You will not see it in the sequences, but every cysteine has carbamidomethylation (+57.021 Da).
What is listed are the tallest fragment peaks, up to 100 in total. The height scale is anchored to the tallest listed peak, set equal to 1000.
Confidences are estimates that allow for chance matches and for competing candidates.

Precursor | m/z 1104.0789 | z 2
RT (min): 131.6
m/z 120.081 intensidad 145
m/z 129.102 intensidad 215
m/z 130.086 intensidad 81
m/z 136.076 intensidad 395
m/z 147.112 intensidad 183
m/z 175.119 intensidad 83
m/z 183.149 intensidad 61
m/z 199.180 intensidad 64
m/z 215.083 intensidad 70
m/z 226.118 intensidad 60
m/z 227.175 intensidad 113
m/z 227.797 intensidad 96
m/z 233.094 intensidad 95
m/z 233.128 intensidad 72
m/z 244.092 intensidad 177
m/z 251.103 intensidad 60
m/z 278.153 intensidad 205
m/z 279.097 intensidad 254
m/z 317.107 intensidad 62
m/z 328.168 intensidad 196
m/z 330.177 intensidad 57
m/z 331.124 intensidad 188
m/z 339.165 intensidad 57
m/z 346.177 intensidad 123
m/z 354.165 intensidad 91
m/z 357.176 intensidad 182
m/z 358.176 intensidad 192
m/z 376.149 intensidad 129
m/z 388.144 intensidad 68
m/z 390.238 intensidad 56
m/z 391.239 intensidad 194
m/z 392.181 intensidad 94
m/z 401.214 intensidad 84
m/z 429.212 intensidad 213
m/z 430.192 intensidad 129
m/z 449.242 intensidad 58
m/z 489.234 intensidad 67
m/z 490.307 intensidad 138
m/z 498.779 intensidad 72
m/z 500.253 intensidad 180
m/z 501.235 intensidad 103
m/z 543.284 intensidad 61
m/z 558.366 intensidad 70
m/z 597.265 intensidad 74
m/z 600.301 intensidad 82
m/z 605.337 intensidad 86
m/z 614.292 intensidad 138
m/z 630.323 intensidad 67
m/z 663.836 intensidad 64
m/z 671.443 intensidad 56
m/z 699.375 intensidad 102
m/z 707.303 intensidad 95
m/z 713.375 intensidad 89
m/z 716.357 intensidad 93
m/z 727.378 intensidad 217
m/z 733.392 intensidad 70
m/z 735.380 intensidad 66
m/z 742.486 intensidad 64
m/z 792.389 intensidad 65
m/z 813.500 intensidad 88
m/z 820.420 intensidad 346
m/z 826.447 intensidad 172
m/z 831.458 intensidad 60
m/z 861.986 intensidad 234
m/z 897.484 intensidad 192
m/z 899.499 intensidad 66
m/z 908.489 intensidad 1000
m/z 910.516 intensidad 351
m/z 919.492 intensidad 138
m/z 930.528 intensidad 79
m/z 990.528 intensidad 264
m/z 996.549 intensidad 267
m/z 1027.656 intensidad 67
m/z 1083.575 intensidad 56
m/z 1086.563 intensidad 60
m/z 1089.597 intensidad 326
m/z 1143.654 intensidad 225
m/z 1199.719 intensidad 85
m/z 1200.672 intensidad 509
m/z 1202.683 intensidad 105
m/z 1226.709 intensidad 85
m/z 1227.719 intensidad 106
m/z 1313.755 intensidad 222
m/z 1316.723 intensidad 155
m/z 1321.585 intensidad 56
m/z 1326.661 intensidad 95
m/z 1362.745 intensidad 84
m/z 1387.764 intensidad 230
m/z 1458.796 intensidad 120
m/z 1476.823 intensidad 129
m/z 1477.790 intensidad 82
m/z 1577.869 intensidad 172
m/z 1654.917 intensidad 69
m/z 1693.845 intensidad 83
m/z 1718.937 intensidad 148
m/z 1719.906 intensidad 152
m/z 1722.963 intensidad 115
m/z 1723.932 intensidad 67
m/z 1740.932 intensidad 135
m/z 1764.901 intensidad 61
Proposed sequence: YDLPPYAANIVAVSQDVLMK
Certainty: very strong, 99%
Modified residues: none
Elemental formula: C101H159N23O30S
Calculated mass: 2206.1344 Da
Precursor error: +4.0 ppm
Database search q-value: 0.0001
Measured neutral mass: 2206.143 Da
Ions assigned: 908.489 y17 2+; 136.076 imm(Y); 820.420 y7; 1089.597 y10; 990.528 y9; 279.097 b2; 1387.764 y13; 129.102 y1-H2O; 429.212 int. PPYA; 278.153 y2; 391.239 y3; 358.176 int. PPY; 331.124 int. SQD; 147.112 y1; 500.253 int. PPYAA; 1316.723 y12; 614.292 int. PPYAAN; 490.307 y4; 919.492 y8; 430.192 int. VSQD; 1458.796 y14; 1202.683 y11; 392.181 b3; 605.337 y5; 130.086 y1-NH3; 733.392 y6; 489.234 b4; 630.323 int. PYAANI; 251.103 a2
Likely interfering peptide: MTLVASEDYGDTLAAIQGLLK/2 at m/z 1105.07, with 233.094 b2; 346.177 b3; 671.443 y6; 742.486 y7; 1027.656 y10; 1477.790 y14; 1764.901 y17

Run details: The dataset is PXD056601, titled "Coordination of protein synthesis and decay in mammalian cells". Sample origin: Mus musculus. Digestion of the proteins employed trypsin. Instrument: Orbitrap Exploris 480; fragmentation: HCD.